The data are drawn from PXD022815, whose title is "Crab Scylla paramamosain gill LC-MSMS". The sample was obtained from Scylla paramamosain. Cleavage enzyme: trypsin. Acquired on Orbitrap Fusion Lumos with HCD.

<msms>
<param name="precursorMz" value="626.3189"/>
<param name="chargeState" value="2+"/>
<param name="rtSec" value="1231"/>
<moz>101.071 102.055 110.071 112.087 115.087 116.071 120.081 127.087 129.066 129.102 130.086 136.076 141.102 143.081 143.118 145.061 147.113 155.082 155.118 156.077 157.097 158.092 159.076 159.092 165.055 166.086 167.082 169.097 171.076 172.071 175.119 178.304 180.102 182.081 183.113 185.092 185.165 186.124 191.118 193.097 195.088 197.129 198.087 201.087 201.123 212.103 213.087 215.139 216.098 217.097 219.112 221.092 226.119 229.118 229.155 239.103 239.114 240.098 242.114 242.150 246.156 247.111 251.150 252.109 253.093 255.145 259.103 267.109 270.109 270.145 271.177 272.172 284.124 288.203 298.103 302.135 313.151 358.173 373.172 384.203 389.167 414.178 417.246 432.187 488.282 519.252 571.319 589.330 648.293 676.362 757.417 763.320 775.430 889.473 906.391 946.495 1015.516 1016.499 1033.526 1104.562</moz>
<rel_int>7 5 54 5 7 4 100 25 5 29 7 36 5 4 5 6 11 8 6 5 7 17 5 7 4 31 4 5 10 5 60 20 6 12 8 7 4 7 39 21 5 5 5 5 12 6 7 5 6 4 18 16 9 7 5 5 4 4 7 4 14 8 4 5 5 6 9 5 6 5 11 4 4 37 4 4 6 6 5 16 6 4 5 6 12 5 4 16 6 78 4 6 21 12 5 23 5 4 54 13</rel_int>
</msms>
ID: FASGNVSTAEIR - 99%
Modifications: none; Formula: C53H86N16O19; Monoisotopic mass: 1250.6255 Da; Precursor mass error: -1.8 ppm; Matched intensity: 50%; Bonds covered: 11 of 11; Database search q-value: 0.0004; Species: Scylla paramamosain
Marked peaks: E immonium (102.055), R-NH3 immonium (112.087), F immonium (120.081), internal SG (145.061), y1-NH3 (158.092), internal AS (159.076), internal GN (172.071), y1 (175.119), a2 (191.118), internal ASG-H2O (198.087), internal AE (201.087), internal ASG (216.098), b2 (219.112), internal SGN (259.103), y2-NH3 (271.177), internal TAE-H2O (284.124), y2 (288.203), internal TAE (302.135), internal SGNV (358.173), internal STAE (389.167), y3 (417.246), y4 (488.282), y5-H2O (571.319), y5 (589.330), y6 (676.362), y7-H2O (757.417), y7 (775.430), y8 (889.473), y9 (946.495), y10-H2O (1015.516), y10-NH3 (1016.499), y10 (1033.526), y11 (1104.562)